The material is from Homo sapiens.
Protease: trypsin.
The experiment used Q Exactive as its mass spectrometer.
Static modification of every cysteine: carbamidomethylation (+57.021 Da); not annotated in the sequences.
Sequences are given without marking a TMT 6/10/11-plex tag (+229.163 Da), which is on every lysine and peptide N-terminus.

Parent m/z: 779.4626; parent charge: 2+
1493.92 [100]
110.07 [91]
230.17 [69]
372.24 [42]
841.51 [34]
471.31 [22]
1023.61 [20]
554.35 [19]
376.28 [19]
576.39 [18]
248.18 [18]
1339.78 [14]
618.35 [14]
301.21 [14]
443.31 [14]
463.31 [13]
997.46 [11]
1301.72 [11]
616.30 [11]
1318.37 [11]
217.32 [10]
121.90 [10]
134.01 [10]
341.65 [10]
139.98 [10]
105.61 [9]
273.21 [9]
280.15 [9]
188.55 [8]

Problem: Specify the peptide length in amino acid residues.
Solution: It contains 10 residues.

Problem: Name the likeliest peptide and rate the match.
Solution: AAVM(+15.99)VHQLSK
Est. probability: 0.99

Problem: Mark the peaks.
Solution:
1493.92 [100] [unassigned]
110.07 [91] [H immonium]
230.17 [69] [tag ion]
372.24 [42] [b2]
841.51 [34] [y5]
471.31 [22] [b3]
1023.61 [20] [y7-64]
554.35 [19] [b4-64]
376.28 [19] [y1]
576.39 [18] [y3]
248.18 [18] [unassigned]
1339.78 [14] [unassigned]
618.35 [14] [b4]
301.21 [14] [b1]
443.31 [14] [a3]
463.31 [13] [y2]
997.46 [11] [unassigned]
1301.72 [11] [unassigned]
616.30 [11] [unassigned]
1318.37 [11] [unassigned]
217.32 [10] [unassigned]
121.90 [10] [unassigned]
134.01 [10] [unassigned]
341.65 [10] [unassigned]
139.98 [10] [unassigned]
105.61 [9] [unassigned]
273.21 [9] [a1]
280.15 [9] [unassigned]
188.55 [8] [unassigned]

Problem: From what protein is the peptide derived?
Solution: Catenin beta-1 (CTNNB1, P35222), residues 171 to 180.

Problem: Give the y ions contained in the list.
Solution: y1, y2, y3 and y5.

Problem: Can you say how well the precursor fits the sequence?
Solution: Calculation gives m/z 779.4630, hence an error of -0.5 ppm.

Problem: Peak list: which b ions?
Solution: b1, b2, b3 and b4.